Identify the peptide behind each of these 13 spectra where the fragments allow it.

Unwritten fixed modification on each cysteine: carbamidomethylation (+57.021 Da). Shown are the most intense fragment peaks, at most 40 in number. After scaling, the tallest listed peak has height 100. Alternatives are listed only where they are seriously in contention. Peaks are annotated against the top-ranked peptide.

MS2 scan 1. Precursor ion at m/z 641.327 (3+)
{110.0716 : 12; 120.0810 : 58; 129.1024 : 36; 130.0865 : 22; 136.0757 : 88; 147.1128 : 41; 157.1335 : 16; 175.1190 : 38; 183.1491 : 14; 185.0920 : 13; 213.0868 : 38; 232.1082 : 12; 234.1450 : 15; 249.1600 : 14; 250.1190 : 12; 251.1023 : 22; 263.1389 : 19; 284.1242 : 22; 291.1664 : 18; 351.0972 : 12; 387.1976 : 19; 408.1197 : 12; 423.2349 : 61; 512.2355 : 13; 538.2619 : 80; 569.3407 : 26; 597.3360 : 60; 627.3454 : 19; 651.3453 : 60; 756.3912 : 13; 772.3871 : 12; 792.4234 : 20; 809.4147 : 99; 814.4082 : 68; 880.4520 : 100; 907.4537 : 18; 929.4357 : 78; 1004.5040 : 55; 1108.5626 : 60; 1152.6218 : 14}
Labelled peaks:
m/z 175.1190: y1 +R
m/z 423.2349: y3 +FT
m/z 538.2619: y4 +D
m/z 651.3453: y5 +I
m/z 814.4082: y6 +Y
m/z 929.4357: y7 +D
m/z 387.1976: b3 +TER
m/z 597.3360: b5 +PI
m/z 809.4147: b7 +PN(+0.98)
m/z 880.4520: b8 +A
m/z 1108.5626: b10 +LD
m/z 213.0868: b2-H2O
m/z 569.3407: a5
m/z 284.1242: int. PN(+0.98)A
m/z 512.2355: int. PN(+0.98)ALD
m/z 120.0810: Imm-F
m/z 136.0757: Imm-Y
Potential peptides:
1. TERPIPN(+0.98)ALDYIDFTR | 98%

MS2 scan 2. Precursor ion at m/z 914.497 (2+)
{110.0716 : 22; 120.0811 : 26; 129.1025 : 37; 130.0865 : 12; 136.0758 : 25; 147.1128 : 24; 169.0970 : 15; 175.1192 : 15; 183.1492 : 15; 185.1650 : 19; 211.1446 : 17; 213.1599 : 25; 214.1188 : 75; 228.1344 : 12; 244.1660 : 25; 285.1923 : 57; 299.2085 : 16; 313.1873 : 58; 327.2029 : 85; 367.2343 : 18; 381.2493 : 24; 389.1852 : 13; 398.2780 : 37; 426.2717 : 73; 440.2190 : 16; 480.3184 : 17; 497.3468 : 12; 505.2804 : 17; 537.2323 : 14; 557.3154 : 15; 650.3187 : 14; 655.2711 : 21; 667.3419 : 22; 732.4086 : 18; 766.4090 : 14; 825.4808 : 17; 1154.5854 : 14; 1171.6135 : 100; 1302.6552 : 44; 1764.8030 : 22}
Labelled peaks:
m/z 147.1128: y1 +K
m/z 505.2804: y4 +VQM
m/z 732.4086: y6 +NL
m/z 1171.6135: y10
m/z 1302.6552: y11 +M
m/z 214.1188: b3 +VGG
m/z 313.1873: b4 +V
m/z 426.2717: b5 +L
m/z 130.0865: y1-NH3
m/z 389.1852: y3-NH3
m/z 1154.5854: y10-NH3
m/z 129.1025: a2
m/z 285.1923: a4
m/z 398.2780: a5
m/z 183.1492: int. PL-CO
m/z 185.1650: int. VL-CO
m/z 211.1446: int. PL
m/z 213.1599: int. VL
m/z 228.1344: int. LN
m/z 327.2029: int. NLV
m/z 667.3419: int. PLNDNL
Potential peptides:
1. VGGVLVMPLNDNLVQMK via the M+1 peak | 99%

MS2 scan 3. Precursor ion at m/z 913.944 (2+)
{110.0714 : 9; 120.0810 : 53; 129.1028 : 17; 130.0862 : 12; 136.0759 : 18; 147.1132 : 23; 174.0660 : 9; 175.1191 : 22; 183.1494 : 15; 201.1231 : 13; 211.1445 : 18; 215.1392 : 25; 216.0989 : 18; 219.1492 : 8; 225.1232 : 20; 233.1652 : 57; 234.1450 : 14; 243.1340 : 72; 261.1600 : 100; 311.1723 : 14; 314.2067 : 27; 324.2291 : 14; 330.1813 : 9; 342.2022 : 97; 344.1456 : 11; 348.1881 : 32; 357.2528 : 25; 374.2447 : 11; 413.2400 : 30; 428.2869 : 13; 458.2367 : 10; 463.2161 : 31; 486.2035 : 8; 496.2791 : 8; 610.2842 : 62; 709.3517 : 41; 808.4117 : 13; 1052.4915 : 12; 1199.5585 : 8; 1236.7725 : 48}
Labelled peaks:
m/z 147.1132: y1 +K
m/z 234.1450: y2 +S
m/z 348.1881: y3 +N
m/z 463.2161: y4 +D
m/z 610.2842: y5 +F
m/z 709.3517: y6 +V
m/z 1052.4915: y9 +DEV
m/z 1199.5585: y10 +F
m/z 243.1340: b2 +(+27.99)-TL
m/z 342.2022: b3 +V
m/z 413.2400: b4 +A
m/z 129.1028: y1-H2O
m/z 130.0862: y1-NH3
m/z 330.1813: y3-H2O
m/z 225.1232: b2-H2O
m/z 496.2791: b5-H2O
m/z 215.1392: a2
m/z 314.2067: a3
m/z 216.0989: int. TN
m/z 344.1456: int. DEV
m/z 120.0810: Imm-F
Potential peptides:
1. (+27.99)-TLVATNFDEVVFDNSK | 90%

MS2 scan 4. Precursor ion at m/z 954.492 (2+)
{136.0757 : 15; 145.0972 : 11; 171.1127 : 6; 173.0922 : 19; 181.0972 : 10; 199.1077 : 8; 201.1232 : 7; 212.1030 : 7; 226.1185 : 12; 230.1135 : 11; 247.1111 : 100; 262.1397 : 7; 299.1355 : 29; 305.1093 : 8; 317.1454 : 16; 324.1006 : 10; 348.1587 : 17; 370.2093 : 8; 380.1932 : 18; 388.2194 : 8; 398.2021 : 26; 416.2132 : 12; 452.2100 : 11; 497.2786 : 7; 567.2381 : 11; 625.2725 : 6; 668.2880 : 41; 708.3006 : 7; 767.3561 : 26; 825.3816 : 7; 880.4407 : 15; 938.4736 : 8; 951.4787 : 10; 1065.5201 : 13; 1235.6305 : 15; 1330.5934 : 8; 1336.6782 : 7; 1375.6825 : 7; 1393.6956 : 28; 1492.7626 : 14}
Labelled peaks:
m/z 262.1397: y2 +DK
m/z 452.2100: y3 +W(+3.99)
m/z 567.2381: y4 +D
m/z 668.2880: y5 +T
m/z 767.3561: y6 +V
m/z 880.4407: y7 +L
m/z 951.4787: y8 +A
m/z 1065.5201: y9 +N
m/z 1235.6305: y11 +GL
m/z 1336.6782: y12 +T
m/z 1393.6956: y13 +G
m/z 1492.7626: y14 +V
m/z 173.0922: b2 +TA
m/z 230.1135: b3 +G
m/z 317.1454: b4 +S
m/z 416.2132: b5 +V
m/z 1375.6825: y13-H2O
m/z 212.1030: b3-H2O
m/z 299.1355: b4-H2O
m/z 398.2021: b5-H2O
m/z 145.0972: a2
m/z 388.2194: a5
m/z 171.1127: int. GL
m/z 201.1232: int. VT
Potential peptides:
1. TAGSVVGTGLNALVTDW(+3.99)DK | 90%

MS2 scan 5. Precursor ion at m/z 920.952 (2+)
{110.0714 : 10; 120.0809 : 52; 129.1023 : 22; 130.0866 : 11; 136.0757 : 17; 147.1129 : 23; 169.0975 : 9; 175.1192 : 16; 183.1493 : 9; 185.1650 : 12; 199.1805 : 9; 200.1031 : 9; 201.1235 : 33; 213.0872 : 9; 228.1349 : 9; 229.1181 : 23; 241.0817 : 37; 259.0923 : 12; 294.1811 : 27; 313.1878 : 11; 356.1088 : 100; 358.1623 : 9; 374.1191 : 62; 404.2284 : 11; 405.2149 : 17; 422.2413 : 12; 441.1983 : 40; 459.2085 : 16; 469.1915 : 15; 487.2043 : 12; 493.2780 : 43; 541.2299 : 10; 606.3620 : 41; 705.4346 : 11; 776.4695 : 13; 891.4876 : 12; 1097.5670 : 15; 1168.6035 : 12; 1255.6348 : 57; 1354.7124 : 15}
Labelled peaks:
m/z 147.1129: y1 +K
m/z 294.1811: y2 +F
m/z 422.2413: y3 +Q
m/z 493.2780: y4 +A
m/z 606.3620: y5 +L
m/z 705.4346: y6 +V
m/z 1097.5670: y9 +W(+3.99)DS
m/z 1168.6035: y10 +A
m/z 1255.6348: y11 +S
m/z 1354.7124: y12 +V
m/z 259.0923: b2 +EE
m/z 374.1191: b3 +D
m/z 487.2043: b4 +I
m/z 129.1023: y1-H2O
m/z 130.0866: y1-NH3
m/z 404.2284: y3-H2O
m/z 405.2149: y3-NH3
m/z 241.0817: b2-H2O
m/z 356.1088: b3-H2O
m/z 469.1915: b4-H2O
m/z 459.2085: a4
m/z 200.1031: int. AQ
m/z 201.1235: int. DI-CO
m/z 229.1181: int. DI
m/z 313.1878: int. LAQ
m/z 358.1623: int. EDI
m/z 120.0809: Imm-F
Potential peptides:
1. EEDIVSAW(+3.99)DSVLAQFK | 85%
2. something unlisted | 15%

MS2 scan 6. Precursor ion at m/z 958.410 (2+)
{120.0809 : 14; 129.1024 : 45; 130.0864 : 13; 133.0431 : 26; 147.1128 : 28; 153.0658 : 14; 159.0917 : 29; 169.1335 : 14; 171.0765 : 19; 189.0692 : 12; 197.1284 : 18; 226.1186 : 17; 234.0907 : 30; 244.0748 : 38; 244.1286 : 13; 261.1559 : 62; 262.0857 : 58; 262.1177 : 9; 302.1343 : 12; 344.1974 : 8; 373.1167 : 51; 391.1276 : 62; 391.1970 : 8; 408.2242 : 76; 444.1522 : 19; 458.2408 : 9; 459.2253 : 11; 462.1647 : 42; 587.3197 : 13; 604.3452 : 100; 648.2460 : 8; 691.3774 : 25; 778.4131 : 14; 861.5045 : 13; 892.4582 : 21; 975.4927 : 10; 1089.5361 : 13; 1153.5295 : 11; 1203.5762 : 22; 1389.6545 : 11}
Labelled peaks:
m/z 147.1128: y1 +K
m/z 261.1559: y2 +N
m/z 408.2242: y3 +F
m/z 604.3452: y5 +PV
m/z 691.3774: y6 +S
m/z 778.4131: y7 +S
m/z 892.4582: y8 +N
m/z 1153.5295: y10 +NM(+15.99)
m/z 262.0857: b2 +CT
m/z 391.1276: b3 +E
m/z 462.1647: b4 +A
m/z 648.2460: b5 +W
m/z 129.1024: y1-H2O
m/z 130.0864: y1-NH3
m/z 244.1286: y2-NH3
m/z 391.1970: y3-NH3
m/z 587.3197: y5-NH3
m/z 975.4927: y9-CH4SO
m/z 1089.5361: y10-CH4SO
m/z 1203.5762: y11-CH4SO
m/z 1389.6545: y12-CH4SO
m/z 244.0748: b2-H2O
m/z 373.1167: b3-H2O
m/z 444.1522: b4-H2O
m/z 133.0431: a1
m/z 234.0907: a2
m/z 169.1335: int. PV-CO
m/z 197.1284: int. PV
m/z 262.1177: int. FN
m/z 302.1343: int. TEA
m/z 344.1974: int. PVF
m/z 458.2408: int. PVFN
m/z 120.0809: Imm-F
m/z 159.0917: Imm-W
Potential peptides:
1. CTEAWNNM(+15.99)NSSPVFNK via the M+1 peak | 99%

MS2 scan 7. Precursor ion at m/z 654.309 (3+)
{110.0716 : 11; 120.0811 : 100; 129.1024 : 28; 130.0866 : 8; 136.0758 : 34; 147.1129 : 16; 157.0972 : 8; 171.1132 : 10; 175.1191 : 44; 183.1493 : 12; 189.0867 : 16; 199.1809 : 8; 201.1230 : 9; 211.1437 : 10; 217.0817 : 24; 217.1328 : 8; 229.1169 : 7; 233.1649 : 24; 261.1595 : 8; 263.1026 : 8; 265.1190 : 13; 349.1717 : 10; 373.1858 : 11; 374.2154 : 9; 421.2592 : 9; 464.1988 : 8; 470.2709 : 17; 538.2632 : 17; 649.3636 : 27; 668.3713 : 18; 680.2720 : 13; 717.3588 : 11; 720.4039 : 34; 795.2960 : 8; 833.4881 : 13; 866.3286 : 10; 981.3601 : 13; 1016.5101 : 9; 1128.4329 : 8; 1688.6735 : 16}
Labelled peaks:
m/z 147.1129: y1 +K
m/z 349.1717: y3 +SD
m/z 464.1988: y4 +D
m/z 680.2720: y6 +SE
m/z 795.2960: y7 +D
m/z 981.3601: y9 +DA
m/z 1128.4329: y10 +F
m/z 421.2592: b4
m/z 649.3636: b6 +LD
m/z 720.4039: b7 +A
m/z 833.4881: b8 +L
m/z 129.1024: y1-H2O
m/z 130.0866: y1-NH3
m/z 171.1132: int. GI
m/z 189.0867: int. SE-CO
m/z 201.1230: int. LD-CO
m/z 217.0817: int. SE
m/z 229.1169: int. LD
m/z 233.1649: int. LF-CO
m/z 261.1595: int. LF
m/z 263.1026: int. FD
m/z 110.0716: Imm-H
m/z 120.0811: Imm-F
Potential peptides:
1. HGILLDALFDADSEDSDK | 99%

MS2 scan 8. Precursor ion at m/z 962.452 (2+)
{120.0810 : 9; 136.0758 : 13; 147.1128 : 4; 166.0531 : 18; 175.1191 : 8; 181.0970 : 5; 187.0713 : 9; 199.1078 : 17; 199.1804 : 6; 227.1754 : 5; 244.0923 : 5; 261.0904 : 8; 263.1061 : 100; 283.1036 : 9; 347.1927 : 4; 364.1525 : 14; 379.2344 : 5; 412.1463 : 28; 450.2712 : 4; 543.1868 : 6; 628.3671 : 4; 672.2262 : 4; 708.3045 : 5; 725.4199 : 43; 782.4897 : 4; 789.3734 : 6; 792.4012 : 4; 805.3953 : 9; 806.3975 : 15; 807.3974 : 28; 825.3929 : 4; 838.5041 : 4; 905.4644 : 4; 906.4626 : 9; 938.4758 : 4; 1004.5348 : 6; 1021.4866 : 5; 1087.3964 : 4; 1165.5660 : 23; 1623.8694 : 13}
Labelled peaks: no assignments
Potential peptides: unidentified

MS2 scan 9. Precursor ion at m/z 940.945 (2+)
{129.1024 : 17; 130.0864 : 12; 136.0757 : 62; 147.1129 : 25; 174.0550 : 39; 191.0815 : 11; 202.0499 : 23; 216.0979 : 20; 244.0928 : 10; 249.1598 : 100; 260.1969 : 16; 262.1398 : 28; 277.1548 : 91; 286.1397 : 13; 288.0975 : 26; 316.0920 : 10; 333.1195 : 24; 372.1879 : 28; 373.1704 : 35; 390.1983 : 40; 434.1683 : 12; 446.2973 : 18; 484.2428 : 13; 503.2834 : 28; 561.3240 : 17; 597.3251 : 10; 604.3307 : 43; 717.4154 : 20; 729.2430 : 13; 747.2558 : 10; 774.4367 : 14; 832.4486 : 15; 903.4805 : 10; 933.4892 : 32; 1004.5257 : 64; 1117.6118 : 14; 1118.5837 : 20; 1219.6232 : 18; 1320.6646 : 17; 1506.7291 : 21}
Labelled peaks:
m/z 147.1129: y1 +K
m/z 262.1398: y2 +D
m/z 390.1983: y3 +Q
m/z 503.2834: y4 +I
m/z 604.3307: y5 +T
m/z 717.4154: y6 +I
m/z 832.4486: y7 +D
m/z 933.4892: y8 +T
m/z 1004.5257: y9 +A
m/z 1117.6118: y10 +L
m/z 333.1195: b2 +W(+31.99)N
m/z 434.1683: b3 +T
m/z 129.1024: y1-H2O
m/z 130.0864: y1-NH3
m/z 372.1879: y3-H2O
m/z 373.1704: y3-NH3
m/z 316.0920: b2-NH3
m/z 747.2558: b6-NH3
m/z 191.0815: a1
m/z 216.0979: int. NT
m/z 244.0928: int. QD
Potential peptides:
1. W(+31.99)NTDNTLATDITIQDK | 90%

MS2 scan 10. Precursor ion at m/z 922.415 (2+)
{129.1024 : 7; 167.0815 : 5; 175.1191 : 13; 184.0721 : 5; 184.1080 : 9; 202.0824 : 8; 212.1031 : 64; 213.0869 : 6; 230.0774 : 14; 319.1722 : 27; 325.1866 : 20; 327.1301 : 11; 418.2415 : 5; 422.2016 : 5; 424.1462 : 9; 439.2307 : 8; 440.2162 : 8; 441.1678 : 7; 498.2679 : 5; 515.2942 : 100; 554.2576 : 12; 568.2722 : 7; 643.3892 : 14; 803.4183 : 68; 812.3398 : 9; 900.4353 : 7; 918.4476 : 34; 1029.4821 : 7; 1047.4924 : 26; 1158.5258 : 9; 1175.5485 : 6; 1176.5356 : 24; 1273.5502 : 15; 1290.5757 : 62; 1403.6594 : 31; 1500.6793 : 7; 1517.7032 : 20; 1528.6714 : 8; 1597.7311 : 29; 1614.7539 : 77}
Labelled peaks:
m/z 175.1191: y1 +R
m/z 319.1722: y3 +GS
m/z 418.2415: y4 +V
m/z 515.2942: y5 +P
m/z 643.3892: y6 +K
m/z 803.4183: y7 +C
m/z 918.4476: y8 +N(+0.98)
m/z 1047.4924: y9 +E
m/z 1176.5356: y10 +E
m/z 1290.5757: y11 +N
m/z 1403.6594: y12 +L
m/z 1517.7032: y13 +N
m/z 1614.7539: y14 +P
m/z 230.0774: b2 +ND
m/z 327.1301: b3 +P
m/z 554.2576: b5 +NL
m/z 498.2679: y5-NH3
m/z 900.4353: y8-H2O
m/z 1029.4821: y9-H2O
m/z 1158.5258: y10-H2O
m/z 1273.5502: y11-NH3
m/z 1500.6793: y13-NH3
m/z 1597.7311: y14-NH3
m/z 424.1462: b4-NH3
m/z 202.0824: a2
m/z 184.1080: int. PN-CO
m/z 212.1031: int. PN
m/z 213.0869: int. DP
m/z 325.1866: int. PNL
m/z 439.2307: int. PNLN
m/z 440.2162: int. DPNL
m/z 568.2722: int. PNLNE
Potential peptides:
1. NDPNLNEEN(+0.98)CKPVGSR | 99%

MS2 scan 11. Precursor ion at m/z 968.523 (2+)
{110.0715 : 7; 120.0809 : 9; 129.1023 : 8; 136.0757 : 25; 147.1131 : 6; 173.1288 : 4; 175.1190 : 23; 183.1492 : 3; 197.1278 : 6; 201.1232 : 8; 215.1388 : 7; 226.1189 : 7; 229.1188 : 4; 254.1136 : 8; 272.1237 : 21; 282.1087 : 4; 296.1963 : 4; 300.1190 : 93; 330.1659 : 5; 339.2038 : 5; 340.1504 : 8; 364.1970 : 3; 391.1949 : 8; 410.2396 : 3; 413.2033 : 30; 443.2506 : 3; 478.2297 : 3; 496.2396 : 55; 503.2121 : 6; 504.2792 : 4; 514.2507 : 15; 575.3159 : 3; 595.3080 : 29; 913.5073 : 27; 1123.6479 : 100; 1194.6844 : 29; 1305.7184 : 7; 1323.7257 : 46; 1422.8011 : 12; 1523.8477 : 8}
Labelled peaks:
m/z 175.1190: y1 +R
m/z 391.1949: y3 +TD
m/z 504.2792: y4 +I
m/z 575.3159: y5 +A
m/z 913.5073: y8 +PQL
m/z 1123.6479: y10 +PL
m/z 1194.6844: y11 +A
m/z 1323.7257: y12 +E
m/z 1422.8011: y13 +V
m/z 1523.8477: y14 +T
m/z 300.1190: b3 +(+27.99)-DGV
m/z 413.2033: b4 +L
m/z 514.2507: b5 +T
m/z 1305.7184: y12-H2O
m/z 282.1087: b3-H2O
m/z 496.2396: b5-H2O
m/z 595.3080: b6-H2O
m/z 272.1237: a3
m/z 173.1288: int. TV-CO
m/z 197.1278: int. LT-H2O
m/z 201.1232: int. TV
m/z 215.1388: int. LT
m/z 226.1189: int. PQ
m/z 229.1188: int. VE
m/z 330.1659: int. TVE
m/z 339.2038: int. LPQ
m/z 410.2396: int. PQLA
m/z 443.2506: int. LTVE
Potential peptides:
1. (+27.99)-DGVLTVEAPLPQLAITDR | 85%
2. something unlisted | 15%

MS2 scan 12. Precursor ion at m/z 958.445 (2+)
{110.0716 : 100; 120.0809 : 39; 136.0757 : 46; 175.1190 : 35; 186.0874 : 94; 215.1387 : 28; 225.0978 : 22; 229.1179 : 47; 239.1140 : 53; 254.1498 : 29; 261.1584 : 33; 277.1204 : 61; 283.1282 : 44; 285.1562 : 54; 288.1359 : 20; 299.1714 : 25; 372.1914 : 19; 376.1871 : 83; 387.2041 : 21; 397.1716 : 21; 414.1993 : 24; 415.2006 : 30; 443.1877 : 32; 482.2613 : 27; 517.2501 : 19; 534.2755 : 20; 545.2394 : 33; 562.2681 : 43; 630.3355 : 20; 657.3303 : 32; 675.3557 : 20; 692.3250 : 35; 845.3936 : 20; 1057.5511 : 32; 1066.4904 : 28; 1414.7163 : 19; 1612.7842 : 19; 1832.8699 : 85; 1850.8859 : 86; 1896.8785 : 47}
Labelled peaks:
m/z 175.1190: y1 +R
m/z 845.3936: y7
m/z 1057.5511: y9 +VL
m/z 1414.7163: y13
m/z 239.1140: b2 +HT
m/z 1612.7842: y15-CH4SO
m/z 110.0716: Imm-H
m/z 120.0809: Imm-F
Potential peptides:
1. HTM(+15.99)DNGSVVLTSFGMFR via the M+1 peak | 90%

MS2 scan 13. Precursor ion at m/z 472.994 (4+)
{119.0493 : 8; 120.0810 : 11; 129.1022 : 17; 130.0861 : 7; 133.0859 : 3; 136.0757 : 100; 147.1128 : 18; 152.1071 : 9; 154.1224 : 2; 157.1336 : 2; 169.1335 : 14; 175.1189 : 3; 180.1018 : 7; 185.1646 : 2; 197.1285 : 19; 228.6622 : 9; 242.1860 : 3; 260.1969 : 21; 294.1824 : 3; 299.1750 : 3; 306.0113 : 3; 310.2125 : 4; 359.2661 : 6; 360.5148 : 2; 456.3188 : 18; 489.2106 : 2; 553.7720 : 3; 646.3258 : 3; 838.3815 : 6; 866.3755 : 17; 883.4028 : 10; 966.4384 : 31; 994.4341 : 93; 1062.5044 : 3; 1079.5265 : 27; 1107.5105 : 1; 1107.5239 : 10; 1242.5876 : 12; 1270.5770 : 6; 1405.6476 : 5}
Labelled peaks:
m/z 147.1128: y1 +K
m/z 260.1969: y2 +L
m/z 359.2661: y3 +V
m/z 456.3188: y4 +P
m/z 228.6622: y4++
m/z 866.3755: b7
m/z 994.4341: b8 +Q
m/z 1107.5239: b9 +I
m/z 1270.5770: b10 +Y
m/z 129.1022: y1-H2O
m/z 130.0861: y1-NH3
m/z 242.1860: y2-H2O
m/z 157.1336: a2
m/z 838.3815: a7
m/z 966.4384: a8
m/z 1079.5265: a9
m/z 1242.5876: a10
m/z 169.1335: int. PV-CO
m/z 197.1285: int. PV
m/z 310.2125: int. PVL
m/z 136.0757: Imm-Y
Potential peptides:
1. IAQLICEQIYYPVLK plus a calcium ion in place of two protons (+37.947 Da), site not determined | 90%

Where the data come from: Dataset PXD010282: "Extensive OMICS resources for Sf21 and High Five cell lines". Species in the dataset: Spodoptera frugiperda and Trichoplusia ni. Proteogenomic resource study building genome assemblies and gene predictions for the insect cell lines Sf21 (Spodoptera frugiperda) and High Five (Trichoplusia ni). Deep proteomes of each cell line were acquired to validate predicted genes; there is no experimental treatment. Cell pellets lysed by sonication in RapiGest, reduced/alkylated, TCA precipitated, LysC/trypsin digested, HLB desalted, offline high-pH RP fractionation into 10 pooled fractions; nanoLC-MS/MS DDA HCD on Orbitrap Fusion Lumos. The protease here was trypsin. Fragment peaks have been charge-reduced to 1+ wherever their charge could be determined.